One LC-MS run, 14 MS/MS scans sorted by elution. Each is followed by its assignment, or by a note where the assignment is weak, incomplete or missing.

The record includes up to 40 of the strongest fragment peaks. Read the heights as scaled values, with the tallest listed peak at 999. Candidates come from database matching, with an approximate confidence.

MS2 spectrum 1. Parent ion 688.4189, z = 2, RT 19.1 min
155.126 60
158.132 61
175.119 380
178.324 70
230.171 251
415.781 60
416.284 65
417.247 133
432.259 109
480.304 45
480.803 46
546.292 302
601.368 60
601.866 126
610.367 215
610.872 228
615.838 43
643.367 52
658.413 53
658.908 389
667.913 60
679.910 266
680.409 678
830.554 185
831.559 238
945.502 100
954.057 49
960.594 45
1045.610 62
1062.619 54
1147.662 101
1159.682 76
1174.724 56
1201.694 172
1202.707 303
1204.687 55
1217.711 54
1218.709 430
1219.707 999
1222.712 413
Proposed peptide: unassigned

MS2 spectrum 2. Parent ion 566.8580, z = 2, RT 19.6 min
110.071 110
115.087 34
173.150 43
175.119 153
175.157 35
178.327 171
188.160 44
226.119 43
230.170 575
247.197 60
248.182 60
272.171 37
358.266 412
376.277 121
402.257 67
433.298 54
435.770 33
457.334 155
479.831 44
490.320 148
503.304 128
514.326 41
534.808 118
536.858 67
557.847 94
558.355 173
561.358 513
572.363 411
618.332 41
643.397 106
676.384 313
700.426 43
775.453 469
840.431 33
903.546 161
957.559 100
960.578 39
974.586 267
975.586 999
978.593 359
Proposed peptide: [TMT6plex]-KVDAGGK[TMT6plex]
Reliability: possible
Alternative assignments: K[TMT6plex]VDAGGK[TMT6plex] - possible
Positional isomers that this scan does not fully resolve.
Ions assigned for the leading candidate: 230.17 is whole tag; 561.36 is y4; 775.45 is y6; 358.27 is b1; 572.36 is b3; 676.38 is y5; 457.33 is b2; 490.32 is y3; 376.28 is y1; 643.40 is b4; 433.30 is y2; 700.43 is b5

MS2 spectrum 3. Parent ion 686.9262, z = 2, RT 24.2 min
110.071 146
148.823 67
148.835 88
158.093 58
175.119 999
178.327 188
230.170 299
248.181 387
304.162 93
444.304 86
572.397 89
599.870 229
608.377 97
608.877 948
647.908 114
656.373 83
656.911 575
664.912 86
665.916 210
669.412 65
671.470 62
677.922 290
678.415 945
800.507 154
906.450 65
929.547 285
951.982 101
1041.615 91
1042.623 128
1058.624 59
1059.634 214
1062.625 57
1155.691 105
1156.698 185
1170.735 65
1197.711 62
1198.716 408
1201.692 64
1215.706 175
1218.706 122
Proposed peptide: LTK[TMT6plex]VEELRR
Reliability: confident
Ions assigned: 175.12 is y1; 678.42 is parent-NH3^2+; 230.17 is whole tag; 677.92 is parent-H2O^2+; 929.55 is b6; 599.87 is b8^2+; 800.51 is b5; 1042.62 is b7; 572.40 is b3; 444.30 is y3; 671.47 is b4; 158.09 is y1-NH3

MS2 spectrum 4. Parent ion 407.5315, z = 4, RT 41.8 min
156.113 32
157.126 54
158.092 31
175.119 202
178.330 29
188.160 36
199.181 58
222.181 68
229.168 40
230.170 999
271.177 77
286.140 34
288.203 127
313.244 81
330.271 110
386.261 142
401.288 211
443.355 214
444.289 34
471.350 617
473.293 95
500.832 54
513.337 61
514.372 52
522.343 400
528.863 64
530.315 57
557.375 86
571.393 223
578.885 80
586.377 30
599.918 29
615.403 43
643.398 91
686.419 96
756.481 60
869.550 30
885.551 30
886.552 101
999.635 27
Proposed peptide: K[TMT6plex]LIK[TMT6plex]DGLIIR
Reliability: confident
Ions assigned: 230.17 is whole tag; 471.35 is b2; 522.34 is y7^2+; 571.39 is y5; 443.36 is a2; 401.29 is y3; 175.12 is y1; 386.26 is y8^3+; 288.20 is y2; 330.27 is a1; 686.42 is y6; 473.29 is internal K[TMT6plex]D; 643.40 is internal IK[TMT6plex]DG; 557.38 is b6^2+; 578.89 is y8^2+; 271.18 is y2-NH3; 528.86 is b5^2+; 513.34 is y7-H2O^2+; 530.32 is internal K[TMT6plex]DG; 514.37 is y4; 286.14 is internal DGL; 158.09 is y1-NH3; 586.38 is internal IK[TMT6plex]D

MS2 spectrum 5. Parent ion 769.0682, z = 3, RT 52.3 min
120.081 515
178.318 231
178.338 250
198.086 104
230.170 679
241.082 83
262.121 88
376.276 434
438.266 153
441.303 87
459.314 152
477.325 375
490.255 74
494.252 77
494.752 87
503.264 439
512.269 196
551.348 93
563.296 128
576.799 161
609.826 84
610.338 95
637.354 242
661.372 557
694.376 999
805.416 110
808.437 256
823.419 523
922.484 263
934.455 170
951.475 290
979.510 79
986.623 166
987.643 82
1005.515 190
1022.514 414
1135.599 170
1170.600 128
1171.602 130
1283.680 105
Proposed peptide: K[TMT6plex]TSDFNTFLAQEGC[Carbamidomethyl]TK[TMT6plex]
Reliability: probable
Alternative assignments: [TMT6plex]-KTSDFNTFLAQEGC[Carbamidomethyl]TK[TMT6plex] - unlikely
Positional isomers that this scan does not fully resolve.
Ions assigned for the leading candidate: 694.38 is y4; 230.17 is whole tag; 661.37 is b4; 823.42 is y5; 120.08 is F immonium; 503.26 is b7-H2O^2+; 376.28 is y1; 1022.51 is y7; 477.33 is y2; 951.48 is y6; 922.48 is b6; 808.44 is b5; 637.35 is y3; 512.27 is b7^2+; 1005.52 is b7-H2O; 1135.60 is y8; 934.46 is y6-NH3; 576.80 is b8-H2O^2+; 459.31 is b2; 1171.60 is b8 isotope; 1170.60 is b8; 1283.68 is b9; 262.12 is internal FN; 441.30 is b2-H2O

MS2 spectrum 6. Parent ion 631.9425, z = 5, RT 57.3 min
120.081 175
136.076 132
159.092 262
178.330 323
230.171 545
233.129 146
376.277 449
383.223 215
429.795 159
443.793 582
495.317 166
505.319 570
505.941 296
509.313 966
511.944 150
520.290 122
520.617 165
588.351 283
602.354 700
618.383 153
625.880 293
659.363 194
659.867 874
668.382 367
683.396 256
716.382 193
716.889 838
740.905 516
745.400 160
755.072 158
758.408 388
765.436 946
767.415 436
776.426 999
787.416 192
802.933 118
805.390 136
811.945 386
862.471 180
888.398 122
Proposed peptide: [TMT6plex]-K[TMT6plex]LGEMWN[Deamidated]NTAADDK[TMT6plex]QPYEK[TMT6plex]
Reliability: probable
Alternative assignments: [TMT6plex]-K[TMT6plex]LGEMWNN[Deamidated]TAADDK[TMT6plex]QPYEK[TMT6plex] - unlikely
Positional isomers that this scan does not fully resolve.
Ions assigned for the leading candidate: 776.43 is y9^2+; 509.31 is b5^2+; 765.44 is y4; 659.87 is b7^2+; 716.89 is b8^2+; 602.35 is b6^2+; 443.79 is b4^2+; 505.32 is y2; 230.17 is whole tag; 740.91 is y8^2+; 376.28 is y1; 767.42 is b9^2+; 758.41 is b9-H2O^2+; 811.95 is y10^2+; 668.38 is y3; 625.88 is y6^2+; 159.09 is W immonium; 683.40 is y7^2+; 383.22 is y4^2+; 659.36 is internal ADDK[TMT6plex]; 716.38 is internal DDK[TMT6plex]Q; 862.47 is y11^2+; 755.07 is b14^3+; 136.08 is Y immonium; 802.93 is b10^2+

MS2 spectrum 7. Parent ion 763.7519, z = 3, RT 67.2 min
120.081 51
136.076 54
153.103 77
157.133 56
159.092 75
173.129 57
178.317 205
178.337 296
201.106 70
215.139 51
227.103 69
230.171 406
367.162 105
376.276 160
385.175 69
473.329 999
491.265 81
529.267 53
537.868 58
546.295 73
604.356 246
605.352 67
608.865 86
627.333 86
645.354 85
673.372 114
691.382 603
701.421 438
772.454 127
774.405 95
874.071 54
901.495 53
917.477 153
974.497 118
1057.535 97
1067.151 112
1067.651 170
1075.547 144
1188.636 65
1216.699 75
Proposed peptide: [TMT6plex]-SSSLSPEGTLTVEAPMPK[TMT6plex]
Reliability: confident
Ions assigned: 473.33 is y2; 691.38 is b5; 701.42 is y4; 230.17 is whole tag; 604.36 is b4; 376.28 is y1; 917.48 is b7; 1075.55 is b9; 772.45 is y5; 974.50 is b8; 673.37 is b5-H2O; 1057.54 is b9-H2O; 491.27 is b3; 227.10 is internal PE; 1188.64 is b10; 901.50 is y6; 215.14 is internal TL

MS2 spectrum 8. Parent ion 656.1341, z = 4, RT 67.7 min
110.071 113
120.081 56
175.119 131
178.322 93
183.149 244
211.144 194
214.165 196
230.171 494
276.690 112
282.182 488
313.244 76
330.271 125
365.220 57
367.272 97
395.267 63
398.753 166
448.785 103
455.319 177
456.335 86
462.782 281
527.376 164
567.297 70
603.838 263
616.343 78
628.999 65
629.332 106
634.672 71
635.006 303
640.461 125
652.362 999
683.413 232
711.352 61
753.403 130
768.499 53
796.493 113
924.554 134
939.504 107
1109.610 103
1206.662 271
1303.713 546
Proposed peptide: K[TMT6plex]PPMLQPLALPPGLSVHQALER
Reliability: confident
Ions assigned: 652.36 is y12^2+; 1303.71 is y12; 230.17 is whole tag; 282.18 is internal PLA; 462.78 is b6^2+; 1206.66 is y11; 603.84 is y11^2+; 183.15 is internal PL-CO; 683.41 is b4; 211.14 is internal PL; 455.32 is b2; 398.75 is b5^2+; 924.55 is b6; 175.12 is y1; 753.40 is y6; 330.27 is a1; 110.07 is H immonium; 796.49 is b5; 276.69 is b3^2+; 939.50 is y8; 1109.61 is y10; 616.34 is y5; 567.30 is internal PPMLQ; 395.27 is internal PLAL; 365.22 is internal LPPG; 768.50 is a5

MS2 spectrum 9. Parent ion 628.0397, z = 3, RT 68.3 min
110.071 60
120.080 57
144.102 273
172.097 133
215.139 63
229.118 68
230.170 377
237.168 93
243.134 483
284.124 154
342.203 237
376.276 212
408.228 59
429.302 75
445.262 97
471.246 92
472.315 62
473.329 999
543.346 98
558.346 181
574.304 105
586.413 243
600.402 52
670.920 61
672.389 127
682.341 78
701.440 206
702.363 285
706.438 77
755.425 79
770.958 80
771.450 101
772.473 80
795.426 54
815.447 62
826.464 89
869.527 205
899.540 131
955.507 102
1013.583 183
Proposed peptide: [TMT6plex]-VAVEAK[Lactyl]NPADLPK[TMT6plex]
Reliability: possible
Ions assigned: 473.33 is y2; 230.17 is whole tag; 586.41 is y3; 376.28 is y1; 701.44 is y4; 869.53 is y6; 1013.58 is b7; 284.12 is internal PAD; 899.54 is b6; 237.17 is y2^2+; 772.47 is y5

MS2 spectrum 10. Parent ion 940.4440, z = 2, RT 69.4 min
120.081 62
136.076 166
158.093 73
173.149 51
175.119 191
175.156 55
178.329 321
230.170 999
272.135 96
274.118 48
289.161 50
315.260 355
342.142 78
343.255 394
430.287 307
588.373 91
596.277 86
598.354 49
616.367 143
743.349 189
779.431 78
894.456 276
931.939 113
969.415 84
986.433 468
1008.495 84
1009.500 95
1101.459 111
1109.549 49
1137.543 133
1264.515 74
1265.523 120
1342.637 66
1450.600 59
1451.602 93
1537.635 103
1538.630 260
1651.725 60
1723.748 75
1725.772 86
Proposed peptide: [TMT6plex]-ISWYDNEFGYSNR
Reliability: confident
Ions assigned: 230.17 is whole tag; 986.43 is y8; 343.26 is b1; 315.26 is a1; 430.29 is b2; 894.46 is b5; 175.12 is y1; 743.35 is y6; 136.08 is Y immonium; 616.37 is b3; 1137.54 is b7; 931.94 is parent-NH3^2+; 1101.46 is y9; 1537.64 is y12; 272.14 is y2-NH3; 1009.50 is b6 isotope; 1451.60 is y11 isotope; 588.37 is a3; 596.28 is y5; 1008.50 is b6; 969.42 is y8-NH3; 779.43 is b4; 1264.52 is y10; 158.09 is y1-NH3; 120.08 is F immonium; 1450.60 is y11; 289.16 is y2; 598.35 is b3-H2O; 1109.55 is a7; 274.12 is internal SW

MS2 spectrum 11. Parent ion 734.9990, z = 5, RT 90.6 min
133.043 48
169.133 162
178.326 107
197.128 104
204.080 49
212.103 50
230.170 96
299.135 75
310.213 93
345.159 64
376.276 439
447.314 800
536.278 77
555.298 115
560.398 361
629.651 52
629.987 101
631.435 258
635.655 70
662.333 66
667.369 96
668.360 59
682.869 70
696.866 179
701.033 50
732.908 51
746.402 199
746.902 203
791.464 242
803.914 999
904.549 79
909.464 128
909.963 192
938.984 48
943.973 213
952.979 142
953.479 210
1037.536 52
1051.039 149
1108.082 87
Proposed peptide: [TMT6plex]-ALGSHREEPWVDPNSPVLLEDPVLC[Carbamidomethyl]ALAK[TMT6plex]
Reliability: probable
Ions assigned: 803.91 is b12^2+; 447.31 is y2; 376.28 is y1; 560.40 is y3; 631.44 is y4; 791.46 is y5; 943.97 is b15-H2O^2+; 953.48 is b15^2+ isotope; 746.90 is b11^2+ isotope; 746.40 is b11^2+; 909.96 is b14^2+ isotope; 696.87 is b10^2+; 169.13 is internal PV-CO; 1051.04 is b17^2+; 952.98 is b15^2+; 909.46 is b14^2+; 555.30 is b8^2+; 197.13 is internal PV; 667.37 is internal PVLLED; 230.17 is whole tag; 310.21 is internal PVL; 904.55 is y6; 536.28 is b12^3+; 299.14 is internal PNS; 635.66 is b15^3+; 345.16 is internal LC[Carbamidomethyl]A; 212.10 is internal PN; 701.03 is b17^3+; 133.04 is C(cam) immonium

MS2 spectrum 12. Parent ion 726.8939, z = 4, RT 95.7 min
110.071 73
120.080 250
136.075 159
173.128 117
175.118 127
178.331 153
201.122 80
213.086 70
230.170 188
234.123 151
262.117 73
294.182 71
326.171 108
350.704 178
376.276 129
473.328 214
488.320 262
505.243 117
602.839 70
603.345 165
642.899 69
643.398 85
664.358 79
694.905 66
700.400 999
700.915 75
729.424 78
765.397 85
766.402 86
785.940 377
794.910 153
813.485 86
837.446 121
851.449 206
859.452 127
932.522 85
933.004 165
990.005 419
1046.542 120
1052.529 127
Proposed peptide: NFFNELSHK[TMT6plex]GNAIYNLLPDIISR
Reliability: probable
Ions assigned: 700.40 is y6; 990.01 is b15^2+; 488.32 is y4; 120.08 is F immonium; 851.45 is b13^2+; 230.17 is whole tag; 350.70 is y6^2+; 603.35 is y5; 136.08 is Y immonium; 794.91 is b12^2+; 234.12 is a2; 175.12 is y1; 1046.54 is b16^2+; 173.13 is internal LS-CO; 326.17 is internal LPD; 813.49 is y7; 201.12 is internal LS; 110.07 is H immonium; 262.12 is b2; 213.09 is internal PD

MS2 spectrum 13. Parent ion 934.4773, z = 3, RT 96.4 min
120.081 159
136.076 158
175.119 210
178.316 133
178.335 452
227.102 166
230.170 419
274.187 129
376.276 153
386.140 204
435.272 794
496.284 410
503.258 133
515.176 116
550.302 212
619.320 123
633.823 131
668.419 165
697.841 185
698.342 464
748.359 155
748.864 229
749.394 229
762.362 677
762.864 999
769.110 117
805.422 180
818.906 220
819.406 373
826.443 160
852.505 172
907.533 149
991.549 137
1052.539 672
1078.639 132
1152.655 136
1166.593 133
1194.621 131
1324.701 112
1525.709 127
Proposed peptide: [TMT6plex]-RVFIMDNC[Carbamidomethyl]EELIPEYLN[Deamidated]FIR
Reliability: probable
Ions assigned: 762.86 is b10^2+ isotope; 435.27 is y3; 762.36 is b10^2+; 1052.54 is y8; 230.17 is whole tag; 496.28 is b6^2+; 819.41 is b11^2+ isotope; 818.91 is b11^2+; 550.30 is y4; 175.12 is y1; 697.84 is b9^2+; 826.44 is y6; 120.08 is F immonium; 136.08 is Y immonium

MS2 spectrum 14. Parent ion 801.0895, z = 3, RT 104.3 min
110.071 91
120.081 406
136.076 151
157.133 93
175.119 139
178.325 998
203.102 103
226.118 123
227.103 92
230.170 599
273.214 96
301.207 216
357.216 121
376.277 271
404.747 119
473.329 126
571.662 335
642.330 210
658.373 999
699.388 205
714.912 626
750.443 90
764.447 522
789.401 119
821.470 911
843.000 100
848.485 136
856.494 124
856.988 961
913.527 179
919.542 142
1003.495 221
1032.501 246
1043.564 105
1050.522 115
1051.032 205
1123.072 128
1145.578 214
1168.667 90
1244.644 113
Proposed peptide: [TMT6plex]-APEDFVDMVETYLK[TMT6plex]ER via the M+1 peak
Reliability: likely
Ions assigned: 230.17 is whole tag; 120.08 is F immonium; 1003.50 is b7; 301.21 is b1; 642.33 is b4; 1051.03 is y15^2+ isotope; 699.39 is y9^2+; 136.08 is Y immonium; 175.12 is y1; 789.40 is b5; 1050.52 is y15^2+; 273.21 is a1

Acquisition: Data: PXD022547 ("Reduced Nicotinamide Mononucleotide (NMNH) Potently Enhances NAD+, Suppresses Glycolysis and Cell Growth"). The biological source of the sample is Homo sapiens. Protein cleavage by trypsin. Instrument: Orbitrap Fusion Lumos (fragmentation by HCD).